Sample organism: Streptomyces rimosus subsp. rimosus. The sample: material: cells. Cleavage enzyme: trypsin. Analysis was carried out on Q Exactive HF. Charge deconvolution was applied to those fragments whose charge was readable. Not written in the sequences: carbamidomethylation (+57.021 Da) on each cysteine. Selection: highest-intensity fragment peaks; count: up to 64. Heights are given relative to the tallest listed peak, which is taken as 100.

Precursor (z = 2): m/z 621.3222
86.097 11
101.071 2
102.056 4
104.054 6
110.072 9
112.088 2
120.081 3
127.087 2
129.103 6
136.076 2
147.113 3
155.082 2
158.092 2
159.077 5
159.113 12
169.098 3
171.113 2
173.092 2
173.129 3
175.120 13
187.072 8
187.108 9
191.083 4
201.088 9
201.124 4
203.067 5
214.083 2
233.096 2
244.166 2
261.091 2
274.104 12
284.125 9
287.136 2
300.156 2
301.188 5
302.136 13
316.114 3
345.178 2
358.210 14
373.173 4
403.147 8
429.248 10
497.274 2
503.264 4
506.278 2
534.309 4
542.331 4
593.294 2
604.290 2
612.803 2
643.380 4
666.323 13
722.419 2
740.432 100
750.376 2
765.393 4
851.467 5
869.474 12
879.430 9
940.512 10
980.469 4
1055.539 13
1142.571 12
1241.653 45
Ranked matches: {"VSDAEPTLAGGPK": "99%"}
Mods: none; Error: -0.1 ppm; Matched intensity: 69%; Bonds covered: 12 of 12; From protein: UvrABC system protein A (uvrA4, A0ABY3Z8P0); Protein's organism: Streptomyces rimosus; Observed mass: 1240.630 Da
Fragment annotation: Imm-L/I 86.097 | Imm-E 102.056 | internal GP-28 127.087 | y1-18 129.103 | y1 147.113 | internal GP 155.082 | internal DA-28 159.077 | a2 159.113 | b2-18 169.098 | internal AE-28 173.092 | internal DA 187.072 | b2 187.108 | internal AE 201.088 | internal SD 203.067 | y2 244.166 | internal SDA 274.104 | b3-18 284.125 | y3 301.188 | b3 302.136 | internal DAE 316.114 | a4 345.178 | y4 358.210 | b4 373.173 | internal SDAE 403.147 | y5 429.248 | internal PTLAGG 497.274 | y6 542.331 | y7 643.380 | y8-18 722.419 | y8 740.432 | y9-18 851.467 | y9 869.474 | y10 940.512 | b11-18 980.469 | y11 1055.539 | y12 1142.571